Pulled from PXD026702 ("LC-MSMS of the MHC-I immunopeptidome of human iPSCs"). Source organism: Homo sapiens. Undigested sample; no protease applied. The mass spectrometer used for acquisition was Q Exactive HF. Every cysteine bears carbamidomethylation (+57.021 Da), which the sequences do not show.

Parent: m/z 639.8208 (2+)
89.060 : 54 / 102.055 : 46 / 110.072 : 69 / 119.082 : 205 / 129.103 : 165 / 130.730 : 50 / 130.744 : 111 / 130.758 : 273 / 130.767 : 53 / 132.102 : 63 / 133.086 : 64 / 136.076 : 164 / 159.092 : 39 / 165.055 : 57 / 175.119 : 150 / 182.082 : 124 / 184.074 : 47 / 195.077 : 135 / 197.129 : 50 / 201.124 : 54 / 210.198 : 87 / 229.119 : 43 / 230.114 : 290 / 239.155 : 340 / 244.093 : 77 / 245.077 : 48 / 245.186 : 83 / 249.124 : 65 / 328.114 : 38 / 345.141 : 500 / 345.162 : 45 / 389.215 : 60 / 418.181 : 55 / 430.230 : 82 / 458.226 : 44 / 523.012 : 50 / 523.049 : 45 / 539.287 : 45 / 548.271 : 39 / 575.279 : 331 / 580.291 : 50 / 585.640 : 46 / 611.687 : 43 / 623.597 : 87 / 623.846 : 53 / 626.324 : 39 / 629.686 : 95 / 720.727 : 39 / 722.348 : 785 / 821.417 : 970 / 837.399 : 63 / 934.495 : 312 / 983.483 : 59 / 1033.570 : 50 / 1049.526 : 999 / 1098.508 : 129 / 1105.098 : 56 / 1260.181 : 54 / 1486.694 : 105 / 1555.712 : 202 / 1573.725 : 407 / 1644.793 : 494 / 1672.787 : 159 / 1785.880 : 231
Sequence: TQDIVFGEVDR
ID confidence: 0.99
PTMs: none | Molecular formula: C55H87N15O20 | Calculated mass: 1277.6252 Da | Error: +1.5 ppm | Intensity explained: 49% | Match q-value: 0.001 | Source protein: NADH dehydrogenase [ubiquinone] iron-sulfur protein 2, mitochondrial (NDUFS2, O75306) | Location: 453-463 | Neutral mass: 1277.627 Da | Order taken from the database: T1-Q2, G7-E8, V9-D10
Fragment annotation:
  1049.53 y9+
  821.42 y7+
  722.35 y6+
  345.14 b3+
  575.28 y5+
  934.50 y8+
  230.11 b2+
  175.12 y1+
  430.23 a4+
  244.09 QD internal
  389.22 y3+
  201.12 DI-CO internal
  580.29 y10-H2O++
  102.06 imm. E
  539.29 b5-H2O+
  458.23 b4+
  229.12 DI internal
  328.11 b3-NH3+